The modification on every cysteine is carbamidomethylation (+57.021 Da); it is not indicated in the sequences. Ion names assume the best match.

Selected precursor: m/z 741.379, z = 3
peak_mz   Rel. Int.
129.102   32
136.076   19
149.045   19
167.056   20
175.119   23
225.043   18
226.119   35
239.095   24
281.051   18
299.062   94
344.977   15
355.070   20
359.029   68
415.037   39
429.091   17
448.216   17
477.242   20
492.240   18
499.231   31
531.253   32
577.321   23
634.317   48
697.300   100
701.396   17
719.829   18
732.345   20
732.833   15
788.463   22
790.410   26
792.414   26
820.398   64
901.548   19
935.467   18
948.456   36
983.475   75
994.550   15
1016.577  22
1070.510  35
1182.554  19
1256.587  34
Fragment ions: 820.398 y7 | 634.317 y6 | 948.456 y8 | 175.119 y1 | 1182.554 y10 | 136.076 Y immonium | 448.216 y4
Matches: {"LIRDGEKVEAYQWSVSEGR": 0.90}
Calculated mass: 2221.1127 Da | Explained intensity: 18% | Bonds covered: 6 of 18 | Precursor neutral mass: 2221.115 Da | Residues whose order the peaks leave open: L1-E9, A10-Y11, S14-V15, S16-G18

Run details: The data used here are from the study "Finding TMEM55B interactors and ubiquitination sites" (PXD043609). The sample derives from Homo sapiens. Proteins were cut into peptides with trypsin. MS/MS on Orbitrap Fusion Lumos, fragmentation by HCD.